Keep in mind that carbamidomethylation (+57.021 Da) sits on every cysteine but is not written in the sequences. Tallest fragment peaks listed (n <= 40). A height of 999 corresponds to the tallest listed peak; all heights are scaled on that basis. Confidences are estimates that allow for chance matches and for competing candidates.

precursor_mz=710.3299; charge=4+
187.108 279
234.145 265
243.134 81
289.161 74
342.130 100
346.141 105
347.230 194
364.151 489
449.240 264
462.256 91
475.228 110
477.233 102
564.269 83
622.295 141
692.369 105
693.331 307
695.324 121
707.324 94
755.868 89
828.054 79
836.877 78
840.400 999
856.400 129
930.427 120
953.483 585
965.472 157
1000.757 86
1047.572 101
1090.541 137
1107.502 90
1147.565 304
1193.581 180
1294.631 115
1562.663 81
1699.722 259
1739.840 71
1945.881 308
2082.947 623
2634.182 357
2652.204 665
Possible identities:
  SVGNNGNIHSFSDSQFGHIFAFGENR (prob. 99%)
Modified residues: none
Formula: C124H176N38O40
Precursor mass error: -0.0 ppm
Bonds covered: 13 of 25
Protein match: Acetyl-CoA carboxylase (ACC1, Q00955)
Species: Saccharomyces cerevisiae
Peaks accounted for:
b2 187.108
y2 289.161
y4 475.228
b11^2+ 564.269
y5 622.295
y6 693.331
y7 840.400
y15^2+ 856.400
y8 953.483
y9 1090.541
y10 1147.565
y11 1294.631
y17 1945.881
y18 2082.947
y24-H2O 2634.182
y24 2652.204

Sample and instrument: Species of origin: Saccharomyces cerevisiae. Conditions of this sample: material: affinity pull-down eluate. The digest was prepared with trypsin. The spectra were recorded on Orbitrap Fusion Lumos. Fragments with a clear isotope pattern were recalculated as singly charged ions.